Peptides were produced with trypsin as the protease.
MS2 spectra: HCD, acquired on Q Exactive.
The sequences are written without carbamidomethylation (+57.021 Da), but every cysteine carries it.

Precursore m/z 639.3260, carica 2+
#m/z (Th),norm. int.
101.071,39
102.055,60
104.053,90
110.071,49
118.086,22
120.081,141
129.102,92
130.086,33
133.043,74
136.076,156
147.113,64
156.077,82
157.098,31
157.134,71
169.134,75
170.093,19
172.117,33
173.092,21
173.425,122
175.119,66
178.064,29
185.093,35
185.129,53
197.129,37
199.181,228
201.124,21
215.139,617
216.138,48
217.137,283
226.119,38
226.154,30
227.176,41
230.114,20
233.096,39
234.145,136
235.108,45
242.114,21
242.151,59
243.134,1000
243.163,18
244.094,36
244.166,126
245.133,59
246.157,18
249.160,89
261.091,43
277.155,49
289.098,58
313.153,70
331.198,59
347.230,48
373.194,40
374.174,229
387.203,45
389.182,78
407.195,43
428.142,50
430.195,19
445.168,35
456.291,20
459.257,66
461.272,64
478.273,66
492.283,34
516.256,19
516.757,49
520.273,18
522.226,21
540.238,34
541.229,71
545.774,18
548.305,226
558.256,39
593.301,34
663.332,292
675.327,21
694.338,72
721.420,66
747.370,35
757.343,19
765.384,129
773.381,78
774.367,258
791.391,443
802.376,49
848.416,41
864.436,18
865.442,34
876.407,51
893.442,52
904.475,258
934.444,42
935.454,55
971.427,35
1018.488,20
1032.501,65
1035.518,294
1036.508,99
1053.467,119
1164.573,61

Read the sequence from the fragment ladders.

The neutral mass of the precursor (m/z 639.3260, 2+) is 1276.637 Da.

y ions read from the C-terminal end; the starting point is water plus a proton (19.018):
y1 147.113: +128.095 = K
y2 234.145: +87.032 = S
y3 347.230: +113.085 = L/I
y4 461.272: +114.042 = N
y5 548.305: +87.033 = S
y6 663.332: +115.027 = D
y7 791.391: +128.059 = Q
y8 904.475: +113.084 = L/I
y9 1035.518: +131.043 = M
Remainder from the last y ion to MH+: 242.13 = a gap that may be E + L/I, or K + N (this step gives no order)

Reading the b ions from the N-terminus, with a proton (1.007) as the start:
b2 243.134: +242.127 = a gap that may be E + L/I, or K + N (this step gives no order)
b3 374.174: +131.040 = M

Sequence with mass gaps: {242.127}MLQDSNLSK. Each L may be isoleucine.

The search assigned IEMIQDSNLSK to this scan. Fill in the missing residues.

- IE: calculated 242.127, observed 242.127
Its calculated mass is 1276.633 Da, and the precursor gives 1276.637.

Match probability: 0.99
Assigned peaks: immonium Q = 101.071 | immonium E = 102.055 | immonium M = 104.053 | y1-H2O = 129.102 | y1-NH3 = 130.086 | y1 = 147.113 | internal LS = 201.124 | a2 = 215.139 | internal MI-CO = 217.137 | internal EM-CO = 233.096 | y2 = 234.145 | internal IQ = 242.151 | b2 = 243.134 | internal QD = 244.094 | internal MI = 245.133 | internal EM = 261.091 | y3 = 347.230 | internal MIQ = 373.194 | b3 = 374.174 | internal DSNL = 430.195 | internal QDSN = 445.168 | y4 = 461.272 | y5 = 548.305 | y6 = 663.332 | y7-H2O = 773.381 | y7-NH3 = 774.367 | y7 = 791.391 | y8 = 904.475 | y9-NH3 = 1018.488 | y9 = 1035.518